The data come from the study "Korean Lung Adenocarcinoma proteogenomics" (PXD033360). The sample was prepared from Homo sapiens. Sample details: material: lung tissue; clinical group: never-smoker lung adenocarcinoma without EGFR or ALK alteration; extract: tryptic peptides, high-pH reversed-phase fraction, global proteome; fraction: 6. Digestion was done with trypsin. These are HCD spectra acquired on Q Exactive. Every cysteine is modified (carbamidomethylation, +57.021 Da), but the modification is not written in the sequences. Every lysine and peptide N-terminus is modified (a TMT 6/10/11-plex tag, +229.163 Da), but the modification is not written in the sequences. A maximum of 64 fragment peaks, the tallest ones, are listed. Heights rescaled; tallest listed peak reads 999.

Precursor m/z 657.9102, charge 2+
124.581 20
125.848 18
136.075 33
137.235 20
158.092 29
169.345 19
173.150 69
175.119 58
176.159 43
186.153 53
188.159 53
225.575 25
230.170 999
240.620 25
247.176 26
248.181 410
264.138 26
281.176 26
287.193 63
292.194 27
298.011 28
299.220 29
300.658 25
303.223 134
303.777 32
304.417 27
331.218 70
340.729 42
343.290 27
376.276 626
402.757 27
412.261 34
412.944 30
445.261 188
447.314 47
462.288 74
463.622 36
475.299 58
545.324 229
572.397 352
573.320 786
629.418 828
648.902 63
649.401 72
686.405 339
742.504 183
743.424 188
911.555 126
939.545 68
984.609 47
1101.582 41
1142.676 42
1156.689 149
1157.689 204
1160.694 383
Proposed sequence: TNQIGPVK, high
Modifications: only the fixed ones
Molecular formula: C53[13C]8H105N13[15N]2O16
Monoisotopic mass: 1313.8073 Da
Mass error: -1.1 ppm
Share of listed intensity explained: 69%
Backbone bonds with an ion: 6 of 7
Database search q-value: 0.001
Protein's organism: Homo sapiens
Peak assignments: y1 (376.276), y3 (572.397), y4 (629.418), y5 (742.504), y7 (984.609), b1 (331.218), b2 (445.261), b3 (573.320), b4 (686.405), b5 (743.424), b7 (939.545), a1 (303.223), a3 (545.324), a7 (911.555), prec-H2O++ (648.902), prec-NH3++ (649.401), whole tag (230.170)